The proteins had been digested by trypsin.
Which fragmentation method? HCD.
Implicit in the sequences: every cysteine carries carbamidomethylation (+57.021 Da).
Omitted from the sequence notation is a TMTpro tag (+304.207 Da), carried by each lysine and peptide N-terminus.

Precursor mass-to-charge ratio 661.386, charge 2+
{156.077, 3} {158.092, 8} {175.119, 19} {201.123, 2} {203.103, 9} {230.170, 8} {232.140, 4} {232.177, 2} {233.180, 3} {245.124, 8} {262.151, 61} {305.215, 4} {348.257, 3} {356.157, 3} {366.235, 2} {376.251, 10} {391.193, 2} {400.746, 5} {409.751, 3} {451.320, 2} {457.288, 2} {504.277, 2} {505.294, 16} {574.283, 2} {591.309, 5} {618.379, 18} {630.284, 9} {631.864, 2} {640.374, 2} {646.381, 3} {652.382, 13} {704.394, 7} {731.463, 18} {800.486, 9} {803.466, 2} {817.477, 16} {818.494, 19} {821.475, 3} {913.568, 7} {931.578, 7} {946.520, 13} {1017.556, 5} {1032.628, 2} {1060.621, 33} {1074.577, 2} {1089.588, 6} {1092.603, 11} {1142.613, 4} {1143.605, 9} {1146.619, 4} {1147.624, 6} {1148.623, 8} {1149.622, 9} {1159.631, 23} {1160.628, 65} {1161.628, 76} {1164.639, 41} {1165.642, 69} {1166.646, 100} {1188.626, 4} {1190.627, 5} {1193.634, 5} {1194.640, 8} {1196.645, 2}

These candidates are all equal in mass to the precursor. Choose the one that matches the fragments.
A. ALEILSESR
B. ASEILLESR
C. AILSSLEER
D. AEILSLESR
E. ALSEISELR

D (AEILSLESR). Matched b and y ions stand at 11 for A, 9 for B, 3 for C, 15 for D and 5 for E.

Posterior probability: 99%
Labelled peaks: 158.09 [y1-NH3], 175.12 [y1], 245.12 [y2-NH3], 262.15 [y2], 305.22 [tag ion], 348.26 [a1], 376.25 [b1], 391.19 [y3], 504.28 [y4], 505.29 [b2], 574.28 [y5-NH3], 591.31 [y5], 618.38 [b3], 652.38 [precursor-H2O++], 704.39 [y6], 731.46 [b4], 800.49 [b5-H2O], 817.48 [y7], 818.49 [b5], 913.57 [b6-H2O], 931.58 [b6], 946.52 [y8], 1032.63 [a7], 1060.62 [b7]